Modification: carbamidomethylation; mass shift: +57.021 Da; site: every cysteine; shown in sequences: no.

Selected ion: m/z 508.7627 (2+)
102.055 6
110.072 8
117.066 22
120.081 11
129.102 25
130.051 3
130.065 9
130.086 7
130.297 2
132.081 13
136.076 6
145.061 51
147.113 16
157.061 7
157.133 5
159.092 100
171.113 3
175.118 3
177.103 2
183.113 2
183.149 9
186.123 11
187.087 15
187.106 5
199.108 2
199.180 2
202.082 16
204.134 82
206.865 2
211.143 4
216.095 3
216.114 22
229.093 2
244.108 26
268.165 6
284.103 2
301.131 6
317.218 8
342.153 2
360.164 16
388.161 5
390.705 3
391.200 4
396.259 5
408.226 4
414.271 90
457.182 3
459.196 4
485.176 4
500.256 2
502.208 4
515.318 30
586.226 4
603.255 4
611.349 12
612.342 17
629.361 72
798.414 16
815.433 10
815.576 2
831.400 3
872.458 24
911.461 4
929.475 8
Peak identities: y1 +K = 147.113 | y2 +G = 204.134 | y3 +I = 317.218 | y4 +P = 414.271 | y5 +T = 515.318 | y6 +N = 629.361 | y7 +W = 815.433 | y7²⁺ = 408.226 | y8 +G = 872.458 | y9 +G = 929.475 | b2 +SG = 145.061 | b3 +G = 202.082 | b4 +W = 388.161 | b5 +N = 502.208 | b6 +T = 603.255 | y1-H2O = 129.102 | y1-NH3 = 130.086 | y2-H2O = 186.123 | y2-NH3 = 187.106 | y4-H2O = 396.259 | y6-H2O = 611.349 | y7-NH3 = 798.414 | b5-NH3 = 485.176 | b6-NH3 = 586.226 | a2 = 117.066 | a4 = 360.164 | internal-IG = 171.113 | internal-PI-CO = 183.149 | internal-TP = 199.108 | internal-PI = 211.143 | internal-GW-CO = 216.114 | internal-GW = 244.108 | internal-PIG = 268.165 | internal-WN = 301.131 | internal-GWNT = 459.196 | Imm-W = 159.092
Sequence: SGGWNTPIGK
How sure: confident, 99%
Modified residues: none | Molecular formula: C45H69N13O14 | Error: +2.1 ppm | Intensity explained: 83% | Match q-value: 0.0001 | Protein: Serotransferrin (tfa, B8JL43)

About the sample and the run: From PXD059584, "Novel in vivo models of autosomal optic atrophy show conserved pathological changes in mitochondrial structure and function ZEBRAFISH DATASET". The origin of the sample is Danio rerio. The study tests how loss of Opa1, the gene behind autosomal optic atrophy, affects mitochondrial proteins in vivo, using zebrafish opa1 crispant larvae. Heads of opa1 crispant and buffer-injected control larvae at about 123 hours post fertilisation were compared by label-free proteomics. Sample conditions: material: larval heads. Enzymatic digestion was performed using trypsin. Instrument of acquisition: Q Exactive. The software merged each recognised isotope cluster into one peak at charge 1.